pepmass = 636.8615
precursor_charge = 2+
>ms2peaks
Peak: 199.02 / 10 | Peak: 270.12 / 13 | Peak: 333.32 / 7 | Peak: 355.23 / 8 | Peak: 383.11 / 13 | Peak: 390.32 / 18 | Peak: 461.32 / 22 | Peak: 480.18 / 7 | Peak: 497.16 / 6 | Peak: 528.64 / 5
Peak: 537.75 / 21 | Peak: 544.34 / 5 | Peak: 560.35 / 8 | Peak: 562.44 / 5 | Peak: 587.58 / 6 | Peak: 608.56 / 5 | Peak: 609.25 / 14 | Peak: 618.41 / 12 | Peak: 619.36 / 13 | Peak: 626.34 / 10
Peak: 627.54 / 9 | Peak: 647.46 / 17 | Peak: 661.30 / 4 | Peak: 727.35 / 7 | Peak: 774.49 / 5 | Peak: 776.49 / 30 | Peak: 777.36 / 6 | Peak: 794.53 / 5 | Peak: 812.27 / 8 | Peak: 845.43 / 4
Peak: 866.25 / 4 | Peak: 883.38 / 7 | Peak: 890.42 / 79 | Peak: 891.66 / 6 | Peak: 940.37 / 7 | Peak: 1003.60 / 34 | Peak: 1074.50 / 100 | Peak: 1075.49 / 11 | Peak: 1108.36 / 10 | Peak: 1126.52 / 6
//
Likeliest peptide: VVALNESVAGSVK, 0.99
Modifications: none | Formula: C55H97N15O19 | Error: -0.1 ppm | Share of listed intensity explained: 84% | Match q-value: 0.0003 | Observed mass: 1271.708 Da
What each peak is: 1074.50 is y11 | 890.42 is y9 | 1003.60 is y10 | 776.49 is y8 | 461.32 is y5 | 537.75 is y11^2 | 390.32 is y4 | 647.46 is y7 | 609.25 is b6-NH3 | 270.12 is b3 | 383.11 is b4 | 1075.49 is y11 isotope | 199.02 is b2 | 626.34 is b6 | 560.35 is y6 | 355.23 is a4 | 812.27 is b8 | 940.37 is b10 | 883.38 is b9 | 333.32 is y3 | 480.18 is b5-NH3 | 497.16 is b5 | 777.36 is y8 isotope | 1126.52 is b12 | 587.58 is y12^2 | 794.53 is b8-H2O | 866.25 is b9-NH3

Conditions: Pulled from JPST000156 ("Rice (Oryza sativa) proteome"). The sample comes from Oryza sativa. Sample conditions: material: undifferentiated cultured cells; extract: tryptic digest. The proteins had been digested by trypsin. These spectra were measured on LTQ Orbitrap. Fragment tolerance: 0.5 m/z.